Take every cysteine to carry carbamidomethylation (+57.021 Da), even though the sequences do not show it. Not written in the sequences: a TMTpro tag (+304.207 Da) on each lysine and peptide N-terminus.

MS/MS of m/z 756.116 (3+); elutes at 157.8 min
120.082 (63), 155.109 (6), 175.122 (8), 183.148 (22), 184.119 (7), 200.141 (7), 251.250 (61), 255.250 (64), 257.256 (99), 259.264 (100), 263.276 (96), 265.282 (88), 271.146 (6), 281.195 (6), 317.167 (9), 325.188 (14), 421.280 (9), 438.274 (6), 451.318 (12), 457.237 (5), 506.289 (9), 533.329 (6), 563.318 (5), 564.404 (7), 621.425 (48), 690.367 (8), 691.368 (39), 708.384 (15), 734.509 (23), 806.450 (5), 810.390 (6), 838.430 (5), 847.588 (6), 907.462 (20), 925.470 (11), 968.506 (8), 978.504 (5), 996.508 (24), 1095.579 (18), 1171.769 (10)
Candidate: GGSGQFSAVPLNLIGLK
Confidence: 99%
Could also be: nothing close
PTMs: only the fixed ones
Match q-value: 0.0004
Cleavage: one end was not made by the enzyme
Identified fragments:
imm. F: 120.08
y3: 621.43
b5: 691.37
b8: 996.51
y4: 734.51
b7-H2O: 907.46
b9: 1095.58
int(PLN): 325.19
y1: 451.32
b7: 925.47
y8: 1171.77
b3: 506.29
a8: 968.51
y2: 564.40
y5: 847.59
int(PLNL): 438.27
b6: 838.43
b8-H2O: 978.50

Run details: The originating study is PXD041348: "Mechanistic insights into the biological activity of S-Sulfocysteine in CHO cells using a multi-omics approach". The analysed material came from Cricetulus griseus. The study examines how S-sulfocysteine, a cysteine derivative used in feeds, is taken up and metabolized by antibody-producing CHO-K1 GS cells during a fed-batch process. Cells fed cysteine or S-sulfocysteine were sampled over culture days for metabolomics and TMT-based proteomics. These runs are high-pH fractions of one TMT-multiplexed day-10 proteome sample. Conditions of this sample: run type: fraction series; strain: CHO-K1 GS; material: cells; extract: tryptic peptides, high pH reversed-phase fraction; fraction: fraction 4. Enzyme: trypsin. Instrument: timsTOF Pro.